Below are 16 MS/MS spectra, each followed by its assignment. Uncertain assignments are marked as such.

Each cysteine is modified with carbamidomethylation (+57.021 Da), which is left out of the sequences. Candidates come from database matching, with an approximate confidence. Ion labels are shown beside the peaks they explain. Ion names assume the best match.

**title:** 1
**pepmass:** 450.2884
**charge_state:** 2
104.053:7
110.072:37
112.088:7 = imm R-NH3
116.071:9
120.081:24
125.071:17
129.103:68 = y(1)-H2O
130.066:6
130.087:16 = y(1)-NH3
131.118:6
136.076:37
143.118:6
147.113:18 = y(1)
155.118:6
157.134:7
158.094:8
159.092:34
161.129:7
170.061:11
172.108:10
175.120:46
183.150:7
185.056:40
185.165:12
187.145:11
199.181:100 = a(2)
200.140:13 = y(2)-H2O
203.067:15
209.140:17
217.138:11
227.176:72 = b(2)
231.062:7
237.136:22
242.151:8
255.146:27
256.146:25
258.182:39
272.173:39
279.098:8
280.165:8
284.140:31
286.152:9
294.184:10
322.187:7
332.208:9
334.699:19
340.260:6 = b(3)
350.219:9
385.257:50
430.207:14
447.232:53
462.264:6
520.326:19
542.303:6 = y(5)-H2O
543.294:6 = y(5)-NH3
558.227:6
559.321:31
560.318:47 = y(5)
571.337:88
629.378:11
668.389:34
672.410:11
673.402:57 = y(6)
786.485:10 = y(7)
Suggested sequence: LLLERGAK
Reliability: 65%
Measured neutral mass: 898.562 Da

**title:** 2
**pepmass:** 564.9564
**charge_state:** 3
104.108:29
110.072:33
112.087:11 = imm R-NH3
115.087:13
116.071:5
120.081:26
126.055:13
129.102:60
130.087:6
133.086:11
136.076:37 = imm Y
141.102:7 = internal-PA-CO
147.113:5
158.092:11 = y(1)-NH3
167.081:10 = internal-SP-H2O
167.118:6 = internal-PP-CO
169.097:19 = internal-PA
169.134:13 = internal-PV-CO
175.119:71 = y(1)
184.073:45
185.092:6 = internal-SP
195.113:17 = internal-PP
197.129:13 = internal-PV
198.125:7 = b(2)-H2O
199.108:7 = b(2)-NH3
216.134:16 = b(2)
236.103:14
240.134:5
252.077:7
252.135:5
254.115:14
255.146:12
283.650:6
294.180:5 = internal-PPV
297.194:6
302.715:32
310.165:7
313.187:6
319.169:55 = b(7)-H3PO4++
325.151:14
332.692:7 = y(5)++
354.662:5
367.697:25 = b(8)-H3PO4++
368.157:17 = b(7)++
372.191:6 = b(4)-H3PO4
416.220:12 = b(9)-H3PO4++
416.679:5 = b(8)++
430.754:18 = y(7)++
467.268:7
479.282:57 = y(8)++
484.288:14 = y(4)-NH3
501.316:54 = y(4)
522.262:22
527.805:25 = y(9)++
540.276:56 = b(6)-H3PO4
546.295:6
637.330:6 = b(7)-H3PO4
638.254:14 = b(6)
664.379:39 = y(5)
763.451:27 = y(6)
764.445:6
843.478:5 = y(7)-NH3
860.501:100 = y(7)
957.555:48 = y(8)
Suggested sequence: SKS[Phospho]SPAPPPVYPTKR isolated at M+1
Reliability: 90%
Elemental formula: C73H119N20O24P
Share of listed intensity explained: 67%
Bond coverage: 8 of 14
Measured neutral mass: 1691.847 Da (M+1 peak)

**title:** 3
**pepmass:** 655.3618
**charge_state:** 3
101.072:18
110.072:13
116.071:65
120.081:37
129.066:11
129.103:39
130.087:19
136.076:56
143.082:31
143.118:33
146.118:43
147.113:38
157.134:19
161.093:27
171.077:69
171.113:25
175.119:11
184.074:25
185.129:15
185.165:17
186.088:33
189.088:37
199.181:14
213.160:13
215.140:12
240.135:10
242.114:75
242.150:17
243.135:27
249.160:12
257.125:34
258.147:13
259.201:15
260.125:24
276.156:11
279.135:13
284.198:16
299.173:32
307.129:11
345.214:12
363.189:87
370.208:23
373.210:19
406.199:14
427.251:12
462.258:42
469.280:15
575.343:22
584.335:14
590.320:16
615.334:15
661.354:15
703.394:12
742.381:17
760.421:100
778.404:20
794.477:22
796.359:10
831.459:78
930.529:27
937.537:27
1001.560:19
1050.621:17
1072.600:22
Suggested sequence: unassigned
Measured neutral mass: 1963.064 Da

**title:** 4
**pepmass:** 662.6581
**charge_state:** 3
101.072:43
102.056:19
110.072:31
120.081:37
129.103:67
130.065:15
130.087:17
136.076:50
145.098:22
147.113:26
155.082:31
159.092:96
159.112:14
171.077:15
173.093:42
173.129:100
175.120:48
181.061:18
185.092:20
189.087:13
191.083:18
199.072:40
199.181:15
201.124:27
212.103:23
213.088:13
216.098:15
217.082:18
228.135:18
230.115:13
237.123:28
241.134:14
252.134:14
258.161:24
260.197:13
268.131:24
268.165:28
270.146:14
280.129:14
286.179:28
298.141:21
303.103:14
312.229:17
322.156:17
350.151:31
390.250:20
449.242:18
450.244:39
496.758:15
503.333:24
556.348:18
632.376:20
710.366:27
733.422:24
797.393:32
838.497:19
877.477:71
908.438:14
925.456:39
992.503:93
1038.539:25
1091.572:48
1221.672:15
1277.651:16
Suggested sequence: unidentified
Measured neutral mass: 1984.952 Da

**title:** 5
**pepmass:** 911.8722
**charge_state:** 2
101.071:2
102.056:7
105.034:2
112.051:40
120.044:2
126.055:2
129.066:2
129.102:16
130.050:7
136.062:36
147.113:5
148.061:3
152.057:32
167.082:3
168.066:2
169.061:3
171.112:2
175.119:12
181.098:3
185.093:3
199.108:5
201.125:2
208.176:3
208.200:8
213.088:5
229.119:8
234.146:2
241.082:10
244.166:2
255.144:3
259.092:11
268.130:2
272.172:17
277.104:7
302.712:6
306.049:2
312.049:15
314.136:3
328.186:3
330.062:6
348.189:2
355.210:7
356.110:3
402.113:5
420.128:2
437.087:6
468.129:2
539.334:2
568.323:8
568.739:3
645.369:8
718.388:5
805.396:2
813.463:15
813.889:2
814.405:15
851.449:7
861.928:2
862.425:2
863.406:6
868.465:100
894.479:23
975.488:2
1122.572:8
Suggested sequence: no peptide assigned
Measured neutral mass: 1821.730 Da

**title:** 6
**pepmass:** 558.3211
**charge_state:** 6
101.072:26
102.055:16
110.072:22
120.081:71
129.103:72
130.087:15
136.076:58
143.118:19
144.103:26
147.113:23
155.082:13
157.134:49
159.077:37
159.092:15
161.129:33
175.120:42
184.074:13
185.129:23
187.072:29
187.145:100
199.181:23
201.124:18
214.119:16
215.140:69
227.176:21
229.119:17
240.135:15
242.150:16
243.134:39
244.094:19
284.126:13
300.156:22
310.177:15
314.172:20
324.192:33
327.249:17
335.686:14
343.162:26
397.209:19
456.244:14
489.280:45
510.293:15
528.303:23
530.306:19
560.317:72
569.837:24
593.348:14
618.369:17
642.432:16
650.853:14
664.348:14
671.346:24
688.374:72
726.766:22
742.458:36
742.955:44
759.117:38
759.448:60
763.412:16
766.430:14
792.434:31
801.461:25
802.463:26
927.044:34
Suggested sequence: unknown
Measured neutral mass: 3343.883 Da

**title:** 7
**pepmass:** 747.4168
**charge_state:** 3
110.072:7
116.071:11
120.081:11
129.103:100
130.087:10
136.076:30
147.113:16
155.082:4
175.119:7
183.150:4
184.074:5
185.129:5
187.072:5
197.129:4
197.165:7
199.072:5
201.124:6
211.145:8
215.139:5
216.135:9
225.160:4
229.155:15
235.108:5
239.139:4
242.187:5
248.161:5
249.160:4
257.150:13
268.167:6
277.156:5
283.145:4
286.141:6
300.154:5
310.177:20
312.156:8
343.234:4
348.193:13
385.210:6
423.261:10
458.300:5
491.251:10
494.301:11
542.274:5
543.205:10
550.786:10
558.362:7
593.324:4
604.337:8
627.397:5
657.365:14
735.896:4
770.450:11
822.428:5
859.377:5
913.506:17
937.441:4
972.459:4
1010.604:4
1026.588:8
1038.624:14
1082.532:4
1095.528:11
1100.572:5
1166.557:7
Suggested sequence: no peptide assigned
Measured neutral mass: 2239.229 Da

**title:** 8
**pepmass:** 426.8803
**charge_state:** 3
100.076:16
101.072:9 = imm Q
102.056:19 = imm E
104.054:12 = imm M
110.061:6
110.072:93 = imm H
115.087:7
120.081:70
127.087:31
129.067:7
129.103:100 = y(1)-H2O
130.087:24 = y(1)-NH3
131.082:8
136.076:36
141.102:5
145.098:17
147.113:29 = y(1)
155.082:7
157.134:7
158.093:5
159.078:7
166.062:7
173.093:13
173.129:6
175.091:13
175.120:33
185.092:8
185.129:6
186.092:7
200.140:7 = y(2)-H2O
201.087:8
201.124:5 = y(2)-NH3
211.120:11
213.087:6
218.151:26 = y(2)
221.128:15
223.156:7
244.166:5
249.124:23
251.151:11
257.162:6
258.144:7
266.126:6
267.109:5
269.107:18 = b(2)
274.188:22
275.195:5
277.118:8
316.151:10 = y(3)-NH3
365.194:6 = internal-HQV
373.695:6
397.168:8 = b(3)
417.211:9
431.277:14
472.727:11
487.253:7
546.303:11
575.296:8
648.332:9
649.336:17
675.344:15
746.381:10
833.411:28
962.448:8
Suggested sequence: MHQVHELADAK
Reliability: 60%
Measured neutral mass: 1277.619 Da

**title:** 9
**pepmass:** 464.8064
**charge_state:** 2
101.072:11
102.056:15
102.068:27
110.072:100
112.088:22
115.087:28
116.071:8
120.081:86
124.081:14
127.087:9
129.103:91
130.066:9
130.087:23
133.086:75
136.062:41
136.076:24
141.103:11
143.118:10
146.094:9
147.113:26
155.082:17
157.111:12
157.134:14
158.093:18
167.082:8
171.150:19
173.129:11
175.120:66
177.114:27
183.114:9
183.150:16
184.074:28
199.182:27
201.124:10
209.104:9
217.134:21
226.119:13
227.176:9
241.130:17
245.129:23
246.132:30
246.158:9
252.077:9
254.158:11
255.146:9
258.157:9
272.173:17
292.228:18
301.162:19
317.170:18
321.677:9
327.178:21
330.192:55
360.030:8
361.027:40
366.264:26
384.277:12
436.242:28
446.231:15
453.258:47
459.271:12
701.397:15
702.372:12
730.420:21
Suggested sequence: no reliable match
Measured neutral mass: 927.598 Da

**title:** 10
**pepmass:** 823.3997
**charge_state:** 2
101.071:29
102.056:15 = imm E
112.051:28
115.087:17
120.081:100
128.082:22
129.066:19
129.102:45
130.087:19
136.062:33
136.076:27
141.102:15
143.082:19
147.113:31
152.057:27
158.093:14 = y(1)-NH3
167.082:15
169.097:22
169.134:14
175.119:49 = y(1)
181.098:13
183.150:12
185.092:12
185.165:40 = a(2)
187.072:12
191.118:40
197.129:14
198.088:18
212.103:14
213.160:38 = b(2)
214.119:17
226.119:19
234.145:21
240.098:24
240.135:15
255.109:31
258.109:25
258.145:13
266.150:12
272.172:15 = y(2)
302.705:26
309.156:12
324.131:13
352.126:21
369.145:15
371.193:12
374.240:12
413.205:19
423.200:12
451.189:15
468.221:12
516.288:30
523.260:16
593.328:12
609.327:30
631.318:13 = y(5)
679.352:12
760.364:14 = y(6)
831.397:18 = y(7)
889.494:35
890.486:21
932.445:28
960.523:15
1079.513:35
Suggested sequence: VIICEEAAEVMEPR
Reliability: 75%
Measured neutral mass: 1644.785 Da

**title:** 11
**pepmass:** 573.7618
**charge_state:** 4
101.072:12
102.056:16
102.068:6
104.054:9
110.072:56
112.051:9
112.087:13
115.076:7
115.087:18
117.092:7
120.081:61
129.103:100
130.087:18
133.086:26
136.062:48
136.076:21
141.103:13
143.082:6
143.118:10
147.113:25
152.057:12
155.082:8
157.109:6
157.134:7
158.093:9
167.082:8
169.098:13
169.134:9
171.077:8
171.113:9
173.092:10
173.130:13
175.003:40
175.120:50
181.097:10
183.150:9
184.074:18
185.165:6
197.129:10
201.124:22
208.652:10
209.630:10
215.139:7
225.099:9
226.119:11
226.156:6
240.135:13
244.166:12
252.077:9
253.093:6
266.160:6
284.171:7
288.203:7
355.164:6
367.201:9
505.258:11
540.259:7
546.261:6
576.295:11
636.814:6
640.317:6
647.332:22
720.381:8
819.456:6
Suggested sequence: not identified
Measured neutral mass: 2291.018 Da

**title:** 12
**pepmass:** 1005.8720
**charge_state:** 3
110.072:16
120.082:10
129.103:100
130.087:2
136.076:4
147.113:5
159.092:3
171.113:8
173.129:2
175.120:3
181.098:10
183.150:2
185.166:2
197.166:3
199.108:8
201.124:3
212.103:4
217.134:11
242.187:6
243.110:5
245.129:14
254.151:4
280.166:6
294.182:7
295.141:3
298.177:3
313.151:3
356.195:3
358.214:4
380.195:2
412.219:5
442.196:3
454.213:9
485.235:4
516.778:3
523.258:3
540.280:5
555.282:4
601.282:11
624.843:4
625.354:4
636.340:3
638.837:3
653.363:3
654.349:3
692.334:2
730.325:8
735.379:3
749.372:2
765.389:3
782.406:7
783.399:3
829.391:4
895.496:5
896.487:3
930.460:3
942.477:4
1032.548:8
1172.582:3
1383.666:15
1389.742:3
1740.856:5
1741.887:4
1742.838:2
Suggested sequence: no peptide assigned
Measured neutral mass: 3014.594 Da

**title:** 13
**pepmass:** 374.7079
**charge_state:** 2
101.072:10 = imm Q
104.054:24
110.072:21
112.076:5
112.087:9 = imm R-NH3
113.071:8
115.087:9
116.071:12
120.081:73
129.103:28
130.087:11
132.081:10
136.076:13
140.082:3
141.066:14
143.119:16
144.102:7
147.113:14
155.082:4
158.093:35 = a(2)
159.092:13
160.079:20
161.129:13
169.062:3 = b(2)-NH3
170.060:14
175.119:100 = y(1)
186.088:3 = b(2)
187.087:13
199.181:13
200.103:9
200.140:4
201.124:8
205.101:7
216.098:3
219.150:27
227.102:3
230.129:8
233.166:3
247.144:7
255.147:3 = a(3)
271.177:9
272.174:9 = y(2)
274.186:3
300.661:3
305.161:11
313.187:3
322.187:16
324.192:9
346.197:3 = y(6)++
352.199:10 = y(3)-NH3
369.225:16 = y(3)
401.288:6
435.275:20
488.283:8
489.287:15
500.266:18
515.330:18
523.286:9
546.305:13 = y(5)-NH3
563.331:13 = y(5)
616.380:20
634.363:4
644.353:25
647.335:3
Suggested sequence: GQPPPPR
Reliability: 75%
Measured neutral mass: 747.401 Da

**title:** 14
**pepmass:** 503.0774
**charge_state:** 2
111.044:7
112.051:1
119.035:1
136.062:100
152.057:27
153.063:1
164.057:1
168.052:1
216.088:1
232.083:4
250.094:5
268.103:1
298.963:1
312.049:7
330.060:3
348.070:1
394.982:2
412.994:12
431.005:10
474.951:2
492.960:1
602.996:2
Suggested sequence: unidentified
Measured neutral mass: 1004.140 Da

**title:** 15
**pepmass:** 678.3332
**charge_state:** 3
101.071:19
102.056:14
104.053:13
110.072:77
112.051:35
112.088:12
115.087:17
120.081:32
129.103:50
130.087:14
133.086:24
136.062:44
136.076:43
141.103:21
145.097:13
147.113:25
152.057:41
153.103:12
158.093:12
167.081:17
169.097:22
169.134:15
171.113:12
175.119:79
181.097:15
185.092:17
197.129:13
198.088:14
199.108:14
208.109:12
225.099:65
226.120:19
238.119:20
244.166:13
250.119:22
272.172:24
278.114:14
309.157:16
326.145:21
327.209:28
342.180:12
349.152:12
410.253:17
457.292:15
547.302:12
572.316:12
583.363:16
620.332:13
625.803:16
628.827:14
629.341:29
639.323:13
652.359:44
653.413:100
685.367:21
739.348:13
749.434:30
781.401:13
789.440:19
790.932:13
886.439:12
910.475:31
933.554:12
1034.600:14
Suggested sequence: no peptide assigned
Measured neutral mass: 2031.978 Da

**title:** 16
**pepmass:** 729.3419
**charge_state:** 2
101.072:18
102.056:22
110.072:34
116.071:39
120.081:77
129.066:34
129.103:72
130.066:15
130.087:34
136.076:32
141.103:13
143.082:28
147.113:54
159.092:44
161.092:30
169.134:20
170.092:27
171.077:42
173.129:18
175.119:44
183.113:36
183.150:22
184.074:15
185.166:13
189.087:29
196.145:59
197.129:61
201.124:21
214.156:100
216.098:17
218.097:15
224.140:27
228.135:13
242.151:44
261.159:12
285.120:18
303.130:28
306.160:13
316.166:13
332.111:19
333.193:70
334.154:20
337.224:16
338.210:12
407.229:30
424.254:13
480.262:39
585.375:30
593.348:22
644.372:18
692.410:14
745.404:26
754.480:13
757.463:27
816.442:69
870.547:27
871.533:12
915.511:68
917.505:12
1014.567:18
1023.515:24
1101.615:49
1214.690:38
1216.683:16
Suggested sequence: unknown
Measured neutral mass: 1456.669 Da

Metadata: Taxonomy: Neurospora crassa. Enzymatic digestion was performed using trypsin. MS/MS acquired on Q Exactive.